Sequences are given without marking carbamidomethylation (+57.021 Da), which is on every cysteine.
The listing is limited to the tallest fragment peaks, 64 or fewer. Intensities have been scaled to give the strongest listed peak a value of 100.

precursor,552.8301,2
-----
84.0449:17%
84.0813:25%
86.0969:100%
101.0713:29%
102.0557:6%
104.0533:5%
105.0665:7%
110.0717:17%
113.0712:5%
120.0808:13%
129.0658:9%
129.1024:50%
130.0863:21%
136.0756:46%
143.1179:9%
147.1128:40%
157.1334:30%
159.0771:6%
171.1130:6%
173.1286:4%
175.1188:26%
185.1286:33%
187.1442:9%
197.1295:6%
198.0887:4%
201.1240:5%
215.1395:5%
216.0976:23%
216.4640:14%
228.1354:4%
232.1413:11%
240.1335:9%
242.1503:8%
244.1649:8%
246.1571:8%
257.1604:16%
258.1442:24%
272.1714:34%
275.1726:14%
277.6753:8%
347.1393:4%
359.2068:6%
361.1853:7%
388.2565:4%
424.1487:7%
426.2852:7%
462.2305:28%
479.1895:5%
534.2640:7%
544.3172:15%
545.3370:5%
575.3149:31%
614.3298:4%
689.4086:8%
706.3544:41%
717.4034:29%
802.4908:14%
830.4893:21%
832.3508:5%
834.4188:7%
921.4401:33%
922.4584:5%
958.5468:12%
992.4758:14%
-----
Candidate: RGIVQYLQK (prob. 98%)
Calculated monoisotopic mass: 1103.6451 Da | Error: +0.5 ppm | Bond coverage: 5 of 8 | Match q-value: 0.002 | Precursor neutral mass: 1103.646 Da | Order not fixed by the main ion series: R1-V4
Labelled peaks:
y_1	147.1128
y_2	275.1726
y_3	388.2565
b_4	426.2852
b_5^2+	277.6753
b_6	717.4034
b_6^2+	359.2068
b_7	830.4893
b_8	958.5468
y_1-18	129.1024
y_1-17	130.0863
y_2-18	257.1604
y_2-17	258.1442
a_6	689.4086
a_7	802.4908
p-17^2+	544.3172
imm(Q-17)	84.0449
imm(K-17)	84.0813
imm(L/I)	86.0969
imm(Q)	101.0713
imm(Y)	136.0756

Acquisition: The sample originates from Mus musculus. Sample conditions: strain: C57BL/6; material: jejunum enterocytes. The enzyme used for digestion was trypsin. The experiment used HCD for fragmentation.